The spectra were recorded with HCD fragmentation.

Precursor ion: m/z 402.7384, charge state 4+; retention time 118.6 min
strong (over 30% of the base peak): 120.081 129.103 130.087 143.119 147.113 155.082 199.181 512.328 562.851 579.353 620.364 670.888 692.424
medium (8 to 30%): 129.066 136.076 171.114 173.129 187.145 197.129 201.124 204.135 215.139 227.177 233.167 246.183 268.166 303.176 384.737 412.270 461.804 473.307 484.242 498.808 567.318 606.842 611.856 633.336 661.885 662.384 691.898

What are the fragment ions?
147.113 (y1+) | 412.270 (y7++) | 461.804 (y8++) | 512.328 (y9++) | 562.851 (y10++) | 620.364 (y11++) | 670.888 (y12++) | 155.082 (b2+) | 268.166 (b3+) | 484.242 (b5+) | 129.103 (y1-H2O+) | 130.087 (y1-NH3+) | 611.856 (y11-NH3++) | 661.885 (y12-H2O++) | 143.119 (int. GL-CO) | 171.114 (int. GL) | 173.129 (int. TV-CO) | 187.145 (int. LT-CO) | 197.129 (int. VP) | 201.124 (int. TV) | 215.139 (int. LT) | 662.384 (y12-H2O++ isotope)

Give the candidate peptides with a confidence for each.
PGLTDTTVPRRLGPK - 99%

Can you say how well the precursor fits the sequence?
The calculated m/z is 402.7361, so the error is +5.6 ppm.

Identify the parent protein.
Small ribosomal subunit protein eS6 (RPS6, P62753), residues 122 to 136.